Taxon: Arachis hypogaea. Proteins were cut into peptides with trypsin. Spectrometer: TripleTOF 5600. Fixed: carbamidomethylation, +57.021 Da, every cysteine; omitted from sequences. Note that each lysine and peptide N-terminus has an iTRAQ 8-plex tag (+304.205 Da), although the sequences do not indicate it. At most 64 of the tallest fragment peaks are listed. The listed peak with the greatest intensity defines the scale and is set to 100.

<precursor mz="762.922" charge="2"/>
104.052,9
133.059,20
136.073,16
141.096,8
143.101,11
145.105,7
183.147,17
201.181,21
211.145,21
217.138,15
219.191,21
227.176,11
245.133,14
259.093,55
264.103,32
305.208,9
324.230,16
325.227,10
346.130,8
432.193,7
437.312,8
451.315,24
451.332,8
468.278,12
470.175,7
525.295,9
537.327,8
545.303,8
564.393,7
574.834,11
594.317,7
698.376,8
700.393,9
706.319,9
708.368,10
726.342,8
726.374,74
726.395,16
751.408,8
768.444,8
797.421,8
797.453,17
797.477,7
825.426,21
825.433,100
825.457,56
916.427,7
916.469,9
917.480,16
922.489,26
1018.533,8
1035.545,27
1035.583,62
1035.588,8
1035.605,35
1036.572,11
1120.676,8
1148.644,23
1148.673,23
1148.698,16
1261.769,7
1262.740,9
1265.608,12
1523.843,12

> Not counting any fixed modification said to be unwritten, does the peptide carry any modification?
No modification to report.

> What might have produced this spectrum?
YGSNVPLLLMN (confidence 99%)

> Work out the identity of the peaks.
133.06 is y_1, 264.10 is y_2, 700.39 is y_6, 468.28 is b_1, 525.30 is b_2, 726.37 is b_4, 825.43 is b_5, 922.49 is b_6, 1035.58 is b_7, 1148.67 is b_8, 1261.77 is b_9, 594.32 is b_3-H2O, 708.37 is b_4-H2O, 1018.53 is b_7-NH3, 698.38 is a_4, 797.45 is a_5, 1120.68 is a_8, 324.23 is internal-PLL, 437.31 is internal-PLLL, 104.05 is M immonium, 136.07 is Y immonium